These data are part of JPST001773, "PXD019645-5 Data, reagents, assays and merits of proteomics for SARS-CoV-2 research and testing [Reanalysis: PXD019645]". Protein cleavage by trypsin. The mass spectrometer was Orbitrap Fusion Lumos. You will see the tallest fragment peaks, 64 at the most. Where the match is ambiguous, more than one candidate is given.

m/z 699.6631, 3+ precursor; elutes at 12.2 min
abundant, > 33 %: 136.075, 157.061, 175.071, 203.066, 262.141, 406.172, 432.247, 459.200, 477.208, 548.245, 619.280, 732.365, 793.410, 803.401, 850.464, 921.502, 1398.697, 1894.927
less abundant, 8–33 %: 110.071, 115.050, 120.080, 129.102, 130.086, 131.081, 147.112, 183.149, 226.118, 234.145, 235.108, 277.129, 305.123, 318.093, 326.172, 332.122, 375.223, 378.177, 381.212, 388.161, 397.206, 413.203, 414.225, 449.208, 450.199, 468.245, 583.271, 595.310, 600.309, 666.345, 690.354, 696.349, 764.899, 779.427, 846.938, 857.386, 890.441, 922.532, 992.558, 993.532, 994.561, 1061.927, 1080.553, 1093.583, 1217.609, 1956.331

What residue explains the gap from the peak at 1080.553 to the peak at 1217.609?
Observed difference: 137.056. Matching residue: histidine (H). Residue mass: 137.059.

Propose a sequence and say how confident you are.
SDDSFQSLHSSLPLDSFSK
Chance of being right: 99%

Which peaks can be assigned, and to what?
793.410 -> y7, 203.066 -> b2, 1894.927 -> y17, 175.071 -> a2, 129.102 -> y1-H2O, 1080.553 -> y10, 468.245 -> y4, 147.112 -> y1, 318.093 -> b3, 234.145 -> y2, 120.080 -> immonium F, 110.071 -> immonium H, 993.532 -> y9, 326.172 -> PLD internal, 130.086 -> y1-NH3, 890.441 -> y16++, 583.271 -> y5, 1217.609 -> y11, 846.938 -> y15++, 397.206 -> y7++, 450.199 -> SFQS internal, 600.309 -> y11-H2O++, 764.899 -> y14-NH3++, 381.212 -> y3, 696.349 -> y6, 413.203 -> PLDS internal

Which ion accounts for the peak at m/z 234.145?
The identity of the m/z 234.145 peak is y2: the last 2 residues (SK), charge 1+.

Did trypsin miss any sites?
No site was missed.

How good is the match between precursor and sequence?
Taking 699.6639 as the calculated m/z, the error equals -1.1 ppm.

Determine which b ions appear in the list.
b2 and b3.